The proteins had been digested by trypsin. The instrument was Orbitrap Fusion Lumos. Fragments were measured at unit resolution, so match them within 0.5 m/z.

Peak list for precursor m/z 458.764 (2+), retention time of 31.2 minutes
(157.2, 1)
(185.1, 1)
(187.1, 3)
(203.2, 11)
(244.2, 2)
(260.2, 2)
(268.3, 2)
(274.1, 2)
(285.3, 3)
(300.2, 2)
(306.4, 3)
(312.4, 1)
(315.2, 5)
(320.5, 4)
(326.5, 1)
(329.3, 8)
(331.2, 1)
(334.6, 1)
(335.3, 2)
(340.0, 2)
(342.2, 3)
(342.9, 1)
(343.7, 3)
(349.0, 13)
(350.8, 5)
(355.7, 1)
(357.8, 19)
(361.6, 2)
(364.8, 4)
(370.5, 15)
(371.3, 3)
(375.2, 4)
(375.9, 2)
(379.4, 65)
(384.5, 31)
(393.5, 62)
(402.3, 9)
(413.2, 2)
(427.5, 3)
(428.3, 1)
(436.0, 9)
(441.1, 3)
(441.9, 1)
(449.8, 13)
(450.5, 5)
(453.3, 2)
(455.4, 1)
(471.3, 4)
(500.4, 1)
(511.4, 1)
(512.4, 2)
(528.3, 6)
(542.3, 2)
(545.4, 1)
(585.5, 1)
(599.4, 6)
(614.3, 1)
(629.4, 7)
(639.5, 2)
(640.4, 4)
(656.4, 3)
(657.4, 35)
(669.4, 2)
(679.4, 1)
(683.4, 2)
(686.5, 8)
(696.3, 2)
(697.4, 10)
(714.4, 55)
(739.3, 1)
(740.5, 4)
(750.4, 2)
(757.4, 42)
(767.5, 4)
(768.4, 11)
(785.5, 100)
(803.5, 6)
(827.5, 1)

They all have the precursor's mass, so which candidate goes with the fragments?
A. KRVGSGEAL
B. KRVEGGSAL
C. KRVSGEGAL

C = KRVSGEGAL. Totals of matched b and y ions: 10 for A, 7 for B and 12 for C.

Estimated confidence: 0.99
Marked peaks: 785.5 is b8, 393.5 is b8++, 714.4 is b7, 657.4 is b6, 357.8 is b7++, 449.8 is precursor-H2O++, 203.2 is y2, 768.4 is b8-NH3, 697.4 is b7-NH3, 686.5 is a7, 629.4 is a6, 528.3 is b5, 640.4 is b6-NH3, 471.3 is b4, 767.5 is b8-H2O, 285.3 is b2, 453.3 is b4-H2O, 696.3 is b7-H2O, 260.2 is y3